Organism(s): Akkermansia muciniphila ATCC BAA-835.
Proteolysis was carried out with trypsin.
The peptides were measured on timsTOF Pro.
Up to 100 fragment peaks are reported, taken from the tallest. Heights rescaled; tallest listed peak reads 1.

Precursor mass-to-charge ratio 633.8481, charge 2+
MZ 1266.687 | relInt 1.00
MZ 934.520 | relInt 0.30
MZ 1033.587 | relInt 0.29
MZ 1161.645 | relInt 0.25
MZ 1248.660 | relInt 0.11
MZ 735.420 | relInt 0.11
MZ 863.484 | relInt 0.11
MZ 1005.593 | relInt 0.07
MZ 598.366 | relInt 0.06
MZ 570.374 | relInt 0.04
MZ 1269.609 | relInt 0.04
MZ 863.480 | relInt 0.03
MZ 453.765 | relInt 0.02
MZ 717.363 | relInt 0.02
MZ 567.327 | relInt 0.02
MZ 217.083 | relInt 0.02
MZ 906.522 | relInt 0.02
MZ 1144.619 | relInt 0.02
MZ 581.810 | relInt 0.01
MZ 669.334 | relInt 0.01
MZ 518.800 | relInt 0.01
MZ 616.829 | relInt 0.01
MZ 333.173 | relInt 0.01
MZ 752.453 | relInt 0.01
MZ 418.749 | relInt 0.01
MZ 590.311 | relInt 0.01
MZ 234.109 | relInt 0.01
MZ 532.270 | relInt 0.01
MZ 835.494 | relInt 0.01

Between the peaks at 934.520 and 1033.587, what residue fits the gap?
The spacing comes out at 99.067. That corresponds to valine (V), residue mass 99.068.

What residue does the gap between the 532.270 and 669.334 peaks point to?
The spacing of 137.064 matches histidine (H), whose residue mass is 137.059.

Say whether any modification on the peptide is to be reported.
No reportable modification.

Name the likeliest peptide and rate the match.
1) RLQSIHQAVQS: 0.99

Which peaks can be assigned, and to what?
217.08 (y2-NH3); 234.11 (y2); 333.17 (y3); 532.27 (y5); 570.37 (a5); 598.37 (b5); 669.33 (y6); 735.42 (b6); 835.49 (a7); 863.48 (b7); 906.52 (a8); 934.52 (b8); 1005.59 (a9); 1033.59 (b9); 1144.62 (b10-NH3); 1161.65 (b10); 1266.69 (parent)

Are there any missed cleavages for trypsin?
Missed cleavages: 1; C-terminal to R1.

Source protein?
3-deoxy-8-phosphooctulonate synthase (Amuc_0676, B2UPX8), residues 261 to 271.

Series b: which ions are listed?
b5, b6, b7, b8, b9 and b10.

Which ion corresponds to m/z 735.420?
The peak at m/z 735.420 is assigned to b6, which represents the first 6 residues (RLQSIH), charge 1+.